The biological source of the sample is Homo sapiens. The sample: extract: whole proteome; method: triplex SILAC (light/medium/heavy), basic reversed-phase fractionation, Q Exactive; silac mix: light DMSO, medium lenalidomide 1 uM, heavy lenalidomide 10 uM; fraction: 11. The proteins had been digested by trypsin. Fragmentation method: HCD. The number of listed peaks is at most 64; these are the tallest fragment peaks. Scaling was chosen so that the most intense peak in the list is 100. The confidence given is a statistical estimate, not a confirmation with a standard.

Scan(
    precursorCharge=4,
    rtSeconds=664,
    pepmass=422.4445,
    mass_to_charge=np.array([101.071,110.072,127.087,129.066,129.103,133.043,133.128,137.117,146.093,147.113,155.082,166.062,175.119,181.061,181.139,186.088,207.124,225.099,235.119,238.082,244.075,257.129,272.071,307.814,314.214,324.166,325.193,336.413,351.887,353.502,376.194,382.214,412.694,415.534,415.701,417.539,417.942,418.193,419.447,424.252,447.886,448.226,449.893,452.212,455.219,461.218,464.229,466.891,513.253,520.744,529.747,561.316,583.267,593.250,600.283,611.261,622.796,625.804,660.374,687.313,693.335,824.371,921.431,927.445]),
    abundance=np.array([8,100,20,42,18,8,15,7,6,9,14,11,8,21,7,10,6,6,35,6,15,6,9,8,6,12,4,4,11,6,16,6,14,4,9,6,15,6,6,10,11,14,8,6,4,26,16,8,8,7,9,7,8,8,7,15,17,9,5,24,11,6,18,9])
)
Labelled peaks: y(1)+ +R 175.119, y(3)+ +SN 376.194, y(4)+ +H 513.253, y(4)++ 257.129, y(5)+ +S 600.283, y(6)+ +S 687.313, y(7)+ +H 824.371, y(7)++ 412.694, y(8)+ +P 921.431, y(8)++ 461.218, y(8)+++ 307.814, y(9)++ +H 529.747, y(9)+++ 353.502, y(11)++ +SV 622.796, y(11)+++ 415.534, y(12)+++ +P 447.886, y(13)+++ +G 466.891, y(5)-NH3+ 583.267, y(8)-H2O++ 452.212, y(9)-H2O++ 520.744, b(2)-NH3+ 272.071, b(6)-H2O+ 611.261, a(1)+ 101.071, precursor-H2O++++ 417.942, precursor-NH3++++ 418.193, int(GP-CO) 127.087, int(GP) 155.082, int(HP-CO) 207.124, int(HS) 225.099, int(HP) 235.119, int(SVH) 324.166, immonium H 110.072, immonium C(cam) 133.043
Possible peptides:
1) QC[Carbamidomethyl]GPSVHPHSSHSNR (confidence 99%)
PTMs: carbamidomethylation on C2 | Molecular formula: C67H103N27O23S | Monoisotopic mass: 1685.7441 Da | Error: +2.8 ppm | Share of listed intensity explained: 59% | Bonds covered: 11 of 14 | Taxon: Homo sapiens | Stretches of unproven order: Q1-C2, S5-V6, S13-N14